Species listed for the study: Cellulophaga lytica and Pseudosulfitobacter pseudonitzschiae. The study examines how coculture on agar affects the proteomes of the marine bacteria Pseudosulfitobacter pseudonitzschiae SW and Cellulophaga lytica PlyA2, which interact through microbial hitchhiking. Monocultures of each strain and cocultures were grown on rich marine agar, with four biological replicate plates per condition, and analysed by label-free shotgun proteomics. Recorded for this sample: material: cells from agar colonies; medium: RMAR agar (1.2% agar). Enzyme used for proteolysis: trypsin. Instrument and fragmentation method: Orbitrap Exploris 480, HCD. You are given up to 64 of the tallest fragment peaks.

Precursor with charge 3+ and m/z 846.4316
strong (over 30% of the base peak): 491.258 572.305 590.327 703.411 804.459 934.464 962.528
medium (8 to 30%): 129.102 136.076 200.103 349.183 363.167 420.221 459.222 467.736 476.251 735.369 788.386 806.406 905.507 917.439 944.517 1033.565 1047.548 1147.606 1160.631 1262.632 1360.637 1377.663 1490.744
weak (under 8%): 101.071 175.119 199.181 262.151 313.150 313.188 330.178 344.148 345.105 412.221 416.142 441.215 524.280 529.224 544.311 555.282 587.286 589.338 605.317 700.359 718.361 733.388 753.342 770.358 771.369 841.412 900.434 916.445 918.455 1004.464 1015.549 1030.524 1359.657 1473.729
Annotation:
175.119 → y1 +R
262.151 → y2 +S
349.183 → y3 +S
420.221 → y4 +A
491.258 → y5 +A
590.327 → y6 +V
703.411 → y7 +L
804.459 → y8 +T
905.507 → y9 +T
962.528 → y10 +G
1033.565 → y11 +A
1147.606 → y12 +N
1262.632 → y13 +D
1377.663 → y14 +D
1490.744 → y15 +I
330.178 → b3 +SNK
459.222 → b4 +E
572.305 → b5 +I
735.369 → b6 +Y
806.406 → b7 +A
934.464 → b8 +Q
467.736 → b8++
1047.548 → b9 +I
524.280 → b9++
1160.631 → b10 +I
788.386 → b14++
944.517 → y10-H2O
1015.549 → y11-H2O
1359.657 → y14-H2O
1360.637 → y14-NH3
1473.729 → y15-NH3
313.150 → b3-NH3
555.282 → b5-NH3
917.439 → b8-NH3
1030.524 → b9-NH3
544.311 → a5
200.103 → int(AQ)
313.188 → int(AQI)
344.148 → int(IDD)
345.105 → int(DDN)
363.167 → int(YAQ)
416.142 → int(DDNA)
476.251 → int(IYAQ)
101.071 → immonium Q
136.076 → immonium Y
Shortlist:
  SNKEIYAQIIDDNAGTTLVAASSR - 99%
Molecular formula: C107H177N31O40; Calculated mass: 2536.2769 Da; Error: -1.6 ppm; Explained intensity: 90%; Protein: Large ribosomal subunit protein uL18 (rplR, F0RF08); Residues: 34-57; Measured neutral mass: 2536.273 Da; Residues the ladder does not order: S1-K3